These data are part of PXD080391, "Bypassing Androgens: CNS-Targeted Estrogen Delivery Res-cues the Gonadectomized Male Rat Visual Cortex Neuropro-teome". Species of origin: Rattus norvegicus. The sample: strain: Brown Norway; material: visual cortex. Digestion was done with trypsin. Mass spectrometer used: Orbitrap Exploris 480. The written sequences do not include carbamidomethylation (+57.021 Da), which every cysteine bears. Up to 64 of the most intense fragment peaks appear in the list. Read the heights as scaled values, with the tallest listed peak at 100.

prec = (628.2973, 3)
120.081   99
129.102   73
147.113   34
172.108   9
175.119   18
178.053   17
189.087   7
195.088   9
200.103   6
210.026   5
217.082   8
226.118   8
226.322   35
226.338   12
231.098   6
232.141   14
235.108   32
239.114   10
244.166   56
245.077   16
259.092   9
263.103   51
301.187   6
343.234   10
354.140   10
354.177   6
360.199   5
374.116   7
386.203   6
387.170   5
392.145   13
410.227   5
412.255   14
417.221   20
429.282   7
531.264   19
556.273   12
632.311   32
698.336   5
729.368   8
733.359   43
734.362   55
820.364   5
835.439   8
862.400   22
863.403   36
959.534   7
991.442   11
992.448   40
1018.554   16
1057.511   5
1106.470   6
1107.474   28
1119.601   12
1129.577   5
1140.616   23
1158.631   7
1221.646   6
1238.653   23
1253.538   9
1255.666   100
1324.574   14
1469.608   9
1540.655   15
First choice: SEHGTLTSSESHSEAVPK, 90%
Calculated monoisotopic mass: 1881.8704 Da | Matched intensity: 20% | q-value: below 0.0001 | Protein: Disks large-associated protein 4 (Dlgap4, P97839) | Residues: 644-661 | Measured neutral mass: 1881.870 Da
Ion assignments: 129.10 -> y1-H2O; 244.17 -> y2; 147.11 -> y1; 1540.66 -> b15; 556.27 -> y16^3+; 343.23 -> y3; 354.14 -> b3; 1253.54 -> b12; 1469.61 -> b14; 217.08 -> b2; 189.09 -> a2; 820.36 -> b16^2+
Looks chimeric with: FDEETTNGQGR [z=2] - 175.12 -> y1; 232.14 -> y2; 263.10 -> b2; 360.20 -> y3; 392.15 -> b3; 417.22 -> y4; 531.26 -> y5; 632.31 -> y6; 733.36 -> y7; 862.40 -> y8; 991.44 -> y9; 1106.47 -> y10